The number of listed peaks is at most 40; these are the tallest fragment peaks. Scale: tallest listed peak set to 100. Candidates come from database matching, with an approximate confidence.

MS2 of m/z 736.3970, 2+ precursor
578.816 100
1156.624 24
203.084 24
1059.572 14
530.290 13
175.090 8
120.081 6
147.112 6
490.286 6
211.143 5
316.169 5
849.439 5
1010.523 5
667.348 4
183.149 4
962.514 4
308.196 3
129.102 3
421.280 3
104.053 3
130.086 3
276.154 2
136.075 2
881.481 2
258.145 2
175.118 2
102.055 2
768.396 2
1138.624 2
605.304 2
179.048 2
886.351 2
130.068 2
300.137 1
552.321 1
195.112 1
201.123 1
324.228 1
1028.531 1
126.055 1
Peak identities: y1 (147.112) | y2 (276.154) | y4 (490.286) | y7 (849.439) | y8 (962.514) | y9 (1059.572) | y9 2+ (530.290) | y10 (1156.624) | y10 2+ (578.816) | b2 (203.084) | b3 (316.169) | y1-H2O (129.102) | y1-NH3 (130.086) | y2-H2O (258.145) | y10-H2O (1138.624) | a2 (175.090) | int(IP-CO) (183.149) | int(PP) (195.112) | int(IP) (211.143) | int(IPP) (308.196) | int(PLI) (324.228) | int(IPPL) (421.280) | int(PPLIM) (552.321) | int(PPLIMD) (667.348) | immonium E (102.055) | immonium M (104.053)
Peptide candidates:
#1 MAIPPLIMDTLEK (confidence 0.99)
Modified residues: none
Intensity explained: 89%
Taxon: Homo sapiens
Order not shown by the fragments: M1-A2, I7-D9, T10-L11

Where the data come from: The analysed material came from Homo sapiens. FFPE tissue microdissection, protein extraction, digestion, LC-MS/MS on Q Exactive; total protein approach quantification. The sample: material: colorectal tissue, microdissected cells (FFPE); clinical group: cancer. Fragmented by HCD.